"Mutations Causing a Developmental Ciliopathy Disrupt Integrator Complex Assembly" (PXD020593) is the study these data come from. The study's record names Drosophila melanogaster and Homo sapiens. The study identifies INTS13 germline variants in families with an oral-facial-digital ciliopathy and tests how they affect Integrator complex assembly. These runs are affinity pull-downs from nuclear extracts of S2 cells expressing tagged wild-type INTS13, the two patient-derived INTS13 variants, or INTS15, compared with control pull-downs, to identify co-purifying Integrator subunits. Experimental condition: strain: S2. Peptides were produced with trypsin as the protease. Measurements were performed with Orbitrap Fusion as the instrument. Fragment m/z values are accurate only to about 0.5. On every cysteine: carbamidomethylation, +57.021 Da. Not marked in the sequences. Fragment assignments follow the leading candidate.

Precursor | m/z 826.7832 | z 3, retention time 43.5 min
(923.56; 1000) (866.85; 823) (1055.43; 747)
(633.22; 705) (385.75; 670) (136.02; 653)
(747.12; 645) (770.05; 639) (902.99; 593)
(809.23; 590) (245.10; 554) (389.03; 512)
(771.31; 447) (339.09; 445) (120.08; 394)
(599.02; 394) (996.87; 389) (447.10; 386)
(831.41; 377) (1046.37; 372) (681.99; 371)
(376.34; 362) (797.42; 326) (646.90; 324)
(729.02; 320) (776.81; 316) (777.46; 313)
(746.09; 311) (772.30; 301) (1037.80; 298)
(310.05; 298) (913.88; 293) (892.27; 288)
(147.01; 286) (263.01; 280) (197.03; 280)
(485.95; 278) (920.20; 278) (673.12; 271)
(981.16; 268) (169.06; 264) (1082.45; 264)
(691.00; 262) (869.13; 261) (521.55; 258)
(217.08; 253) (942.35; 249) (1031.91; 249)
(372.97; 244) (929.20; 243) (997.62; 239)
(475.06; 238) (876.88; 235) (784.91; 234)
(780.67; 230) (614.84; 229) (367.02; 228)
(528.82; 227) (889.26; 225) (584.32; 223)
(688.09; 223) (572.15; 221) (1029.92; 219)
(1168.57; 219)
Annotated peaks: y(1) +K 147.01, y(4) +GGD 376.34, y(5) +A 447.10, y(8) +HSV 770.05, y(8) 2+ 385.75, y(10) +YL 1046.37, y(16) 2+ 866.85, y(18) 2+ +FI 996.87, b(2) +FP 245.10, b(8) 942.35, b(9) +L 1055.43, b(10) +L 1168.57, a(2) 217.08, y(7) or b(5) 633.22, y(17) 2+ or b(15) 2+ 923.56, immonium F 120.08, immonium Y 136.02
Candidate sequences:
1. FPLQFIPVLLYTYLHSVAGGDK | 99%
Modified residues: none
Precursor mass error: -3.3 ppm
Explained intensity: 38%
Bonds covered: 11 of 21
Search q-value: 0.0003
Protein: GH21176p (Hyccin, Q7K1C5)
Position in protein: 74-95
Protein's organism: Drosophila melanogaster
Neutral mass: 2477.328 Da
Order not shown by the fragments: F1-P2, L3-Q4, F5-I6, P7-V8, Y11-T12, Y13-L14, H15-V17, G19-D21